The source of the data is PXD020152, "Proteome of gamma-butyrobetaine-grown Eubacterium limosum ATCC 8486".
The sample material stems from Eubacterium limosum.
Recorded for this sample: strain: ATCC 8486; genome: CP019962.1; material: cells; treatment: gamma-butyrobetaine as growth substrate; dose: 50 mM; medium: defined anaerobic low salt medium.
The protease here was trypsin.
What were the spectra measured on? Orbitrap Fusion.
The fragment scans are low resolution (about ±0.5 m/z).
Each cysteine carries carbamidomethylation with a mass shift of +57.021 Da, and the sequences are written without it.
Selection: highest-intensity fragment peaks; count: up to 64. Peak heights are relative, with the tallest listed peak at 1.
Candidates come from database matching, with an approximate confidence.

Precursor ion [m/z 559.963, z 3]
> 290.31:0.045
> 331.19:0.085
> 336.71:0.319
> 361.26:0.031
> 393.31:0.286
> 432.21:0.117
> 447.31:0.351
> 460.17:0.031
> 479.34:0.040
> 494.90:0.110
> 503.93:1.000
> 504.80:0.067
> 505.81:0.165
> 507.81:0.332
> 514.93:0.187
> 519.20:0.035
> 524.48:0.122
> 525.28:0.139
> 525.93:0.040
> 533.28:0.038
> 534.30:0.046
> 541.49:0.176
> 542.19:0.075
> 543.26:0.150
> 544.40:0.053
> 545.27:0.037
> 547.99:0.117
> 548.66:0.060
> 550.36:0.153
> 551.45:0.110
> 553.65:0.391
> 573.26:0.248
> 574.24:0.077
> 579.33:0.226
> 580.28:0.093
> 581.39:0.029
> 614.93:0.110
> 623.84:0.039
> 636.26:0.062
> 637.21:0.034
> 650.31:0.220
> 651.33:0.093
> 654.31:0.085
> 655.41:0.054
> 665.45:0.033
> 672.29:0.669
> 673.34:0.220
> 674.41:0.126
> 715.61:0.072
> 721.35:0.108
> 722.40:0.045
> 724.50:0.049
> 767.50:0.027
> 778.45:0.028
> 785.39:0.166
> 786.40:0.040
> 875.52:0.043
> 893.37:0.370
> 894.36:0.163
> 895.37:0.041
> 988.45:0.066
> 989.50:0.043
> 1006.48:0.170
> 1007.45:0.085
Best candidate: TETQIVIN[Deamidated]GAAFTSPK
Estimated probability: 0.98
Modified residues: deamidation on N8
Elemental formula: C74H120N18O26
Monoisotopic mass: 1676.8621 Da
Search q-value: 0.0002
Neutral mass: 1676.867 Da
Order not shown by the fragments: T1-E2, T3-Q4, S14-K16
Peak identities: y_3 (331.19), b_6++ (336.71), y_7++ (361.26), b_7++ (393.31), y_4 (432.21), y_9++ (447.31), b_4 (460.17), b_9++ (479.34), y_10-H2O++ (494.90), y_10++ (503.93), b_10-H2O++ (505.81), b_10++ (514.93), b_11-H2O++ (541.49), b_11++ (550.36), b_5 (573.26), b_5 M+1 (574.24), y_5 (579.33), y_5 M+1 (580.28), b_12-H2O++ (614.93), b_12++ (623.84), y_6 (650.31), y_6 M+1 (651.33), b_6-H2O (654.31), b_6 (672.29), b_6 M+1 (673.34), y_7 (721.35), y_7 M+1 (722.40), y_14++ (724.50), y_8 (778.45), b_7 (785.39), b_7 M+1 (786.40), y_9 (893.37), y_9 M+1 (894.36), y_10-H2O (988.45), y_10 (1006.48), y_10 M+1 (1007.45)